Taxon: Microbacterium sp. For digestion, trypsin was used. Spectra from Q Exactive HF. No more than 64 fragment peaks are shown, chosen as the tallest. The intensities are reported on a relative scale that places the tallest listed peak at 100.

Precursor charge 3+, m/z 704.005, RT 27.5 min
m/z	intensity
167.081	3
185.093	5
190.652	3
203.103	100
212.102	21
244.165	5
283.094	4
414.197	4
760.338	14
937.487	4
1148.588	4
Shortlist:
#1 NRYNPDSGPRPIEEAPNPS: 60%
Observed mass: 2108.993 Da
Interpreted peaks:
167.081	3	?
185.093	5	y2-H2O
190.652	3	?
203.103	100	y2
212.102	21	int. NP
244.165	5	?
283.094	4	?
414.197	4	y4
760.338	14	b6
937.487	4	?
1148.588	4	?